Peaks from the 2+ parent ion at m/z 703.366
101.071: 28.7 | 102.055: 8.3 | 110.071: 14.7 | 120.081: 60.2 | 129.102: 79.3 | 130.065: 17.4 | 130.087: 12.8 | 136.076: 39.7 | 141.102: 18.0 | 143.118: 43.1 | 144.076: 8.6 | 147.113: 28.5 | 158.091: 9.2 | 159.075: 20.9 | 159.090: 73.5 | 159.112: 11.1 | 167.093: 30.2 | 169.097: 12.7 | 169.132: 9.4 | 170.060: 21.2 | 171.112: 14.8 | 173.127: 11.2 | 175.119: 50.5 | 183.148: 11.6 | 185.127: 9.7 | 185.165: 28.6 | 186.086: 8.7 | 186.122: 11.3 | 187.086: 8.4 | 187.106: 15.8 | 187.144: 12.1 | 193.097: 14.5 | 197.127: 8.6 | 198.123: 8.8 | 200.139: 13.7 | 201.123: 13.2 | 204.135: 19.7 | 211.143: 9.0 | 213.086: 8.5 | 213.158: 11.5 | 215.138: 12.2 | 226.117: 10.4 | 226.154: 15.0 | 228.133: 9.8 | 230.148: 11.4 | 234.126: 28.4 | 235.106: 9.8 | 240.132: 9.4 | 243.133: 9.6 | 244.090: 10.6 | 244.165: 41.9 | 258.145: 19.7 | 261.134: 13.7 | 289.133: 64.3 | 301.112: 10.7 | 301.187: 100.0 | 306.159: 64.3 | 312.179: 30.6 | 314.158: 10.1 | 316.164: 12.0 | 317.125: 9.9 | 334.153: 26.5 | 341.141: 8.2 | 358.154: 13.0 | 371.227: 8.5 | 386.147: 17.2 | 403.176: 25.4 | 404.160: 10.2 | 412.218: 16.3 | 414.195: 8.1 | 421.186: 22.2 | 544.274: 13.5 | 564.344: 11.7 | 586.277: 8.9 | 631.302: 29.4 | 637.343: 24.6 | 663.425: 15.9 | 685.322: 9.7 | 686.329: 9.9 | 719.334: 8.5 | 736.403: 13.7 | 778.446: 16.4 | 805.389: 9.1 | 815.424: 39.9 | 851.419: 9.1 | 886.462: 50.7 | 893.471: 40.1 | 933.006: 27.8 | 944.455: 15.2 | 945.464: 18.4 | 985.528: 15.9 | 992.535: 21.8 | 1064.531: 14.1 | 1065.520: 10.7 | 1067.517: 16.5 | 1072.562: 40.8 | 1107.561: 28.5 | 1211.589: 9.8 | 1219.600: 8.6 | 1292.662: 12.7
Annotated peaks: Imm-Q 101.071 | Imm-Y 136.076 | a2+ 143.118 | y1-NH3+ 158.091 | b2+ 171.112 | y1+ 175.119 | b4+ 414.195 | y4+ 564.344 | y5+ 663.425 | y6+ 778.446 | y7+ 893.471 | y8+ 992.535 | y9+ 1107.561 | y11+ 1292.662
ID: LGQDVDDVYLIR (confident, 99%)
Chemical formula: C62H100N16O21
Share of listed intensity explained: 17%
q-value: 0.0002
Observed mass: 1404.717 Da

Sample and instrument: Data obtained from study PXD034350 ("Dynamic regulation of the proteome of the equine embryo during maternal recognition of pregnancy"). Species of origin: Equus caballus. Experimental condition: material: embryo (conceptus). Peptides were generated by digestion with trypsin. Instrument and fragmentation method: Q Exactive HF, HCD.